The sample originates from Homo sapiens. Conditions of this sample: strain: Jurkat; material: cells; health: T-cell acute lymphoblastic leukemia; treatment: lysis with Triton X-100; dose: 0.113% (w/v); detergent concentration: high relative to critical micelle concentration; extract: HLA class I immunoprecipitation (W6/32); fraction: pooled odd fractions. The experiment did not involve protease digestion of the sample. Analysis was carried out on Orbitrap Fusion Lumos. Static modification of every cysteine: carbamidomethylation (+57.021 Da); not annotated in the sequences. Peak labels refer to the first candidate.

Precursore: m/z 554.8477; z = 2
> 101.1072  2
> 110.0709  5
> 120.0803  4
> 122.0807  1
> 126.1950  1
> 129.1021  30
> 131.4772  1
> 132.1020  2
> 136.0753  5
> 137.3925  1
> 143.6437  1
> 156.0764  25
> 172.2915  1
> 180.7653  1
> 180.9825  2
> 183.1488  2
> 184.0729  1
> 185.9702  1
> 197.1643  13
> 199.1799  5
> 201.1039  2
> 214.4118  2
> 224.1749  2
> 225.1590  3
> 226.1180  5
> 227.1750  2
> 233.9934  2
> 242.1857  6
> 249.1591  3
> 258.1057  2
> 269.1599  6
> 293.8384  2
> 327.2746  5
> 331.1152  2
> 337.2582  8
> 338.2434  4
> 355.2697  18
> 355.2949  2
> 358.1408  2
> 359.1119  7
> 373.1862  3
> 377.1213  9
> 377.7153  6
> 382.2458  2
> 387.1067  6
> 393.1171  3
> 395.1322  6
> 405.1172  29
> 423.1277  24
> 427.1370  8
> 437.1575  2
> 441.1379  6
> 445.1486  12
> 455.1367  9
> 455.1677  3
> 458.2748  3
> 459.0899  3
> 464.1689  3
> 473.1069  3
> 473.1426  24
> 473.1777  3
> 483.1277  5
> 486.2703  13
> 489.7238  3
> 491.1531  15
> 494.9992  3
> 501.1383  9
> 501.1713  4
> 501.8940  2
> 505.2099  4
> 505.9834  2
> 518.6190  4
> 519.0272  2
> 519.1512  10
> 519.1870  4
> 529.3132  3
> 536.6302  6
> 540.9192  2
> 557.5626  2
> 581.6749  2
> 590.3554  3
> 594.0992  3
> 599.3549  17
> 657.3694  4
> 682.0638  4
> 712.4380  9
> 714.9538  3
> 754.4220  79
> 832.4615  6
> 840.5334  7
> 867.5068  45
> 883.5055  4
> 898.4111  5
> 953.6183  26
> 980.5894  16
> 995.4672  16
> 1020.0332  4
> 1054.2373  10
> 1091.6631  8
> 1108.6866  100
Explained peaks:
156.0764,y1
269.1599,y2
382.2458,y3
529.3132,y4
657.3694,y5
754.4220,y6
377.7153,y6++
867.5068,y7
980.5894,y8
242.1857,b2
355.2697,b3
840.5334,b7
953.6183,b8
224.1749,b2-H2O
225.1590,b2-NH3
337.2582,b3-H2O
338.2434,b3-NH3
101.1072,a1
327.2746,a3
1108.6866,precursor
373.1862,PQF internal
486.2703,LPQF internal
599.3549,PQFLL internal
110.0709,imm. H
120.0803,imm. F
Peptide: KLLPQFLLH
Confidence: very strong
Modifications: none | Mass error: +0.4 ppm | Intensity explained: 50% | Bond coverage: 8 of 8 | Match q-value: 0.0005 | Taxon: Homo sapiens | Observed mass: 1107.681 Da | Order taken from the database: none